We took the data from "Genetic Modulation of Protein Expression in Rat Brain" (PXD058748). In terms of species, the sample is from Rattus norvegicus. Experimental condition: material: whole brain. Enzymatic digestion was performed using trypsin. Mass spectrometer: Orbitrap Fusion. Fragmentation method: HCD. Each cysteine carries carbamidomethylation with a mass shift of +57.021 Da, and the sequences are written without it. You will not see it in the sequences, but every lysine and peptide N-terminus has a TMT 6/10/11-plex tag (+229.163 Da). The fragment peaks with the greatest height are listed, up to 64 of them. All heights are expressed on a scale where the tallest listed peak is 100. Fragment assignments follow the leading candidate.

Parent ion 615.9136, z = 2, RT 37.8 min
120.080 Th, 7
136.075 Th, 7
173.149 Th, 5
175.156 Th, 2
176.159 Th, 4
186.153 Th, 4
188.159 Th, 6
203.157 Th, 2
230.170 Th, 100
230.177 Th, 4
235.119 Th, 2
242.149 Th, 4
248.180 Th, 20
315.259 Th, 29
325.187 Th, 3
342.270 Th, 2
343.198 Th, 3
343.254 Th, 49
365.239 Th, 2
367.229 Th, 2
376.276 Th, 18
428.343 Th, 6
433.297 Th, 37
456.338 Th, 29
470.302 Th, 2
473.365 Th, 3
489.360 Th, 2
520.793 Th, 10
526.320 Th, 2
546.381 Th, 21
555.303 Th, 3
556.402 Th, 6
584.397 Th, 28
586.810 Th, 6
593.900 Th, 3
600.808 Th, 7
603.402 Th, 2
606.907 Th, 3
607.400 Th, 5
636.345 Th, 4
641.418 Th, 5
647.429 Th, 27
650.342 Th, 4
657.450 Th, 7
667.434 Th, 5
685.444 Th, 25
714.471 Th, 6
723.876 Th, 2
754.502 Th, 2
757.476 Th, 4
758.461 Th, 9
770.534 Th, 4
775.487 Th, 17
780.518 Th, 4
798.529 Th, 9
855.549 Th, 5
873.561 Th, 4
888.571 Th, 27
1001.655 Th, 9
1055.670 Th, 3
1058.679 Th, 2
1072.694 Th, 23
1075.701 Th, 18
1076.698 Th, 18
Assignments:
- 230.170: cleaved tag
- 242.149: int(LQ)
- 315.259: a1
- 325.187: int(LQT-H2O)
- 343.198: int(LQT)
- 343.254: b1
- 376.276: y1
- 428.343: a2
- 433.297: y2
- 456.338: b2
- 546.381: y3
- 556.402: a3
- 584.397: b3
- 606.907: parent-H2O++
- 607.400: parent-NH3++
- 647.429: y4
- 657.450: a4
- 667.434: b4-H2O
- 685.444: b4
- 757.476: y5-H2O
- 758.461: y5-NH3
- 770.534: a5
- 775.487: y5
- 780.518: b5-H2O
- 798.529: b5
- 855.549: b6
- 888.571: y6
Likeliest peptide: LLQTIGK
Confidence: 99%
Modifications: only the fixed ones | Formula: C51[13C]8H105N11[15N]2O14 | Theoretical neutral mass: 1229.8113 Da | Residues whose order the peaks leave open: none